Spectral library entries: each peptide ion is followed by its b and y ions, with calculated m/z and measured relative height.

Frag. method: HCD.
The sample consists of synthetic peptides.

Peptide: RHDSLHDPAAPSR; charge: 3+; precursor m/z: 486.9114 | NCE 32
175.119	78	y1
248.617	17	b4²⁺
299.669	180	y6²⁺
359.204	100	y3
373.688	150	b6²⁺
409.194	85	b3
425.712	16	y8²⁺
430.241	118	y4
431.202	519	b7²⁺
496.226	73	b4
501.278	143	y5
515.247	24	b9²⁺
598.331	999	y6
609.310	393	b5
651.813	20	y12²⁺
713.358	117	y7
861.396	121	b7

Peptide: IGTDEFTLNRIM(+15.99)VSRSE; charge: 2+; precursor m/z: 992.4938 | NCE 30
148.060	75	y1
171.113	74	b2
235.092	57	y2
387.187	119	b4
391.194	108	y3
478.226	227	y4
577.294	144	y5
661.348	106	y11²⁺
663.298	81	b6
724.329	115	y6
734.882	293	y12²⁺
799.404	999	y13²⁺
837.413	133	y7
875.451	347	b15²⁺
918.967	153	b16²⁺
1147.574	97	b10

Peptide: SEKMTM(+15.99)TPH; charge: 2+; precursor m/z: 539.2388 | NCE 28
156.077	626	y1
217.082	249	b2
253.130	999	y2
345.177	142	b3
354.177	143	y3
431.202	674	y7²⁺
476.217	180	b4
602.260	205	y5
733.301	462	y6
825.348	135	b7
861.396	192	y7

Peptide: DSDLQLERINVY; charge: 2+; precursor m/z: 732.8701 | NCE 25
182.081	311	y1
203.066	111	b2
281.150	416	y2
318.093	999	b3
395.193	91	y3
431.177	471	b4
479.235	275	b8²⁺
508.277	43	y4
517.785	26	y8²⁺
535.777	125	b9²⁺
559.236	285	b5
574.327	31	y9²⁺
592.799	695	b10²⁺
642.333	811	b11²⁺
664.378	274	y5
672.320	180	b6
793.420	391	y6
801.362	68	b7
906.504	542	y7
957.464	225	b8
1034.563	419	y8
1070.548	320	b9
1147.647	55	y9
1184.591	506	b10
1262.674	31	y10
1283.659	143	b11

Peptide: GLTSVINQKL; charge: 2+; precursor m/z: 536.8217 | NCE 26
132.102	112	y1
171.113	378	b2
260.197	167	y2
272.160	272	b3
357.729	43	y6²⁺
359.193	45	b4
388.255	79	y3
401.245	41	y7²⁺
451.769	329	y8²⁺
458.261	126	b5
471.274	21	b9²⁺
502.298	448	y4
508.311	22	y9²⁺
571.345	32	b6
615.382	999	y5
714.451	430	y6
801.483	669	y7
813.446	39	b8
902.531	702	y8

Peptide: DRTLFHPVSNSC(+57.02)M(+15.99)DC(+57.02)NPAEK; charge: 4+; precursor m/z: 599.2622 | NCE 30
147.113	579	y1
276.155	240	y2
347.193	173	y3
385.701	234	b6²⁺
418.879	272	b11³⁺
444.245	888	y4
483.761	477	b8²⁺
490.694	148	y8²⁺
527.277	246	b9²⁺
558.288	556	y5
570.710	118	y9²⁺
584.299	892	b10²⁺
627.815	899	b11²⁺
633.336	273	b5
707.830	306	b12²⁺
718.319	536	y6
770.394	747	b6
781.348	203	b13²⁺
833.346	999	y7
838.861	192	b14²⁺
975.898	103	b16²⁺
980.381	360	y8

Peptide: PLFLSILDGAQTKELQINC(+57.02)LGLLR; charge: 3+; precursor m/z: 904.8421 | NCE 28
175.119	135	y1
211.144	910	b2
288.203	87	y2
358.213	923	b3
401.287	35	y3
458.309	139	y4
471.297	445	b4
479.779	43	y8²⁺
543.808	28	y9²⁺
558.329	238	b5
571.393	65	y5
671.413	178	b6
728.919	89	y12²⁺
731.423	129	y6
757.417	144	b14²⁺
779.443	88	y13²⁺
784.497	109	b7
813.959	59	b15²⁺
843.472	83	y14²⁺
845.466	422	y7
877.988	113	b16²⁺
878.991	126	y15²⁺
899.524	420	b8
907.501	559	y16²⁺
934.530	63	b17²⁺
958.550	315	y8
965.015	584	y17²⁺
1021.557	852	y18²⁺
1027.582	63	b10
1078.099	449	y19²⁺
1086.609	300	y9
1121.615	999	y20²⁺
1155.641	46	b11
1156.620	57	b21²⁺
1178.157	438	y21²⁺
1199.693	148	y10
1251.691	639	y22²⁺
1308.233	77	y23²⁺
1328.735	134	y11
1557.878	32	y13

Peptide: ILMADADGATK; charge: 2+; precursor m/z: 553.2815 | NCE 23
147.113	6	y1
227.175	598	b2
248.160	9	y2
319.198	3	y3
358.216	77	b3
376.219	23	y4
429.253	38	b4
440.197	189	y9²⁺
491.246	20	y5
496.740	68	y10²⁺
544.280	28	b5
562.283	45	y6
615.317	6	b6
677.310	152	y7
730.344	6	b7
748.347	318	y8
858.403	4	b9
879.388	999	y9
959.450	2	b10
992.472	103	y10